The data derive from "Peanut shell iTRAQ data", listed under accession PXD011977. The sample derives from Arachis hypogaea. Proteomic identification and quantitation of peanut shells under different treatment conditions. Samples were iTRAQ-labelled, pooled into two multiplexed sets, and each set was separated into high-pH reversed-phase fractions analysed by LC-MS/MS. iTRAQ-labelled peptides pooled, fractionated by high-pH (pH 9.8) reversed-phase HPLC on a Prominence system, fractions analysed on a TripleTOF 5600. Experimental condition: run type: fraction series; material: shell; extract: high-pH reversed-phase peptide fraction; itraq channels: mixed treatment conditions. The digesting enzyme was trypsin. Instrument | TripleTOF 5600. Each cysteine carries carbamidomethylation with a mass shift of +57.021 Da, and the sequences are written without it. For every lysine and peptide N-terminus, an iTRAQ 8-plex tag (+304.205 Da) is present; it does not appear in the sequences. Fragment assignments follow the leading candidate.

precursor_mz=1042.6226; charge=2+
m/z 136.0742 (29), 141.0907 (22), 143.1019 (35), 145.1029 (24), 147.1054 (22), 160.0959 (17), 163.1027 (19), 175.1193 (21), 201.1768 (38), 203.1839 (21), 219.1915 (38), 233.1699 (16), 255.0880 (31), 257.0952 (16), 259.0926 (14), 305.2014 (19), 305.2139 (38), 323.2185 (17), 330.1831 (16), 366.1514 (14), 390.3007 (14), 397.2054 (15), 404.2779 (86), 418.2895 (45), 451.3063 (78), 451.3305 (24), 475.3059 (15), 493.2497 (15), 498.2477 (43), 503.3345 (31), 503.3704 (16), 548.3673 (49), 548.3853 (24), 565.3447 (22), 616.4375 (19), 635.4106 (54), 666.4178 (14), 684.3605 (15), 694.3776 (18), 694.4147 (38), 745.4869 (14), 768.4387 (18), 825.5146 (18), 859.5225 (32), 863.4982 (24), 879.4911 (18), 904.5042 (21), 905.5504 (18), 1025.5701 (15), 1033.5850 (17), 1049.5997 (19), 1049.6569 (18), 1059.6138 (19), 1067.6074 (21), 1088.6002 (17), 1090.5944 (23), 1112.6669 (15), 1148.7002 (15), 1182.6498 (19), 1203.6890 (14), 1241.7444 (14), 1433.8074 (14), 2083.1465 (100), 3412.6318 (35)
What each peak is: whole tag = 305.2139, b_1 = 404.2779, b_3 = 616.4375, b_4 = 745.4869, y_5 = 825.5146, b_5 = 859.5225, y_8 = 1112.6669, b_9-H2O = 1241.7444, b_11 = 1433.8074
Likeliest peptide: VVLENLSSLSSSLK (confidence 90%)
PTMs: only the fixed ones
Formula: C78[13C]14H162N22[15N]2O29
Precursor error: -2.1 ppm
Matched intensity: 15%
Backbone bonds with an ion: 7 of 13
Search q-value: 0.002
Observed mass: 2083.231 Da
Order not shown by the fragments: V2-L3, S7-L9, S12-K14